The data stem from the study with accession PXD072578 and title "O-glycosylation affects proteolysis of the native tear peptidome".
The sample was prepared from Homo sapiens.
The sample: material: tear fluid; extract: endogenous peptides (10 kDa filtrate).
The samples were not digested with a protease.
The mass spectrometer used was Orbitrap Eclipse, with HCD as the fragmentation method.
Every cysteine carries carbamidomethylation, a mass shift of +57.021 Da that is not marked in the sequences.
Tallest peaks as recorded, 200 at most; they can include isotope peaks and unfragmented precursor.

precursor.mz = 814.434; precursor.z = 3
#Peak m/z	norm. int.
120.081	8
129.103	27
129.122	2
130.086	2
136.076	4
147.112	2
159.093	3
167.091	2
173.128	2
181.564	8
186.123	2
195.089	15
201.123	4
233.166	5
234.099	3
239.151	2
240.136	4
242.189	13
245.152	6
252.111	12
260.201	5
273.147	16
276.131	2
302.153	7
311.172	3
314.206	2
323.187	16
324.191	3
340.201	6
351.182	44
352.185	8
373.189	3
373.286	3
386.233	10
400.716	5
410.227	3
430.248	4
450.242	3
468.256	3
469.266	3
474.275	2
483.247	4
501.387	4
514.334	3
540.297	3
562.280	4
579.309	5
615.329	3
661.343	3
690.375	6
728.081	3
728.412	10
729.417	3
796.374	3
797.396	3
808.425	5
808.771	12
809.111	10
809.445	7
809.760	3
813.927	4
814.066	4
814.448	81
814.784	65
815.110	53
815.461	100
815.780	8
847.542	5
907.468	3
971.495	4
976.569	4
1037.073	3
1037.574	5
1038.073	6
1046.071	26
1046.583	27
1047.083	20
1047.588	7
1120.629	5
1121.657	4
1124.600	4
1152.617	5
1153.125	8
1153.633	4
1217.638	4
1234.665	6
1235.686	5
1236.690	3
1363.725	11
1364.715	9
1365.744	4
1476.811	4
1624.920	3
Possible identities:
* HGGVPGGKQFIENGSEFAQKLLK	99%
Molecular formula: C110H173N31O32 | Backbone bonds with an ion: 16 of 22 | From protein: Extracellular glycoprotein lacritin (LACRT, Q9GZZ8) | Protein's organism: Homo sapiens | Precursor neutral mass: 2440.280 Da | Order taken from the database: P5-G7, Q9-F10, G14-S15, F17-Q19
Ion assignments: immonium F (120.081), y1-H2O (129.103), y1-NH3 (130.086), y1 (147.112), a2 (167.091), int GK (186.123), b2 (195.089), b3-H2O (234.099), y2-H2O (242.189), b3 (252.111), y2 (260.201), int GGVP (311.172), a4 (323.187), a4 M+1 (324.191), int PGGK (340.201), b4 (351.182), b4 M+1 (352.185), y3 (373.286), b9-H2O 2+ (400.716), int PGGKQ (468.256), b10 2+ (483.247), y4 (501.387), b7 (562.280), int PGGKQF (615.329), b13 2+ (661.343), b8 (690.375), p-H2O 3+ (808.425), p-NH3 3+ (808.771), p-NH3 3+ M+1 (809.111), p-NH3 3+ M+2 (809.445), y7 (847.542), y8 (976.569), y19-H2O 2+ (1037.073), y19-NH3 2+ (1037.574), y19-NH3 2+ M+1 (1038.073), y19 2+ (1046.071), y10 (1120.629), y22 2+ (1152.617), y22 2+ M+1 (1153.125), y22 2+ M+2 (1153.633), y11-NH3 (1217.638), y11 (1234.665), y12 (1363.725), y13 (1476.811)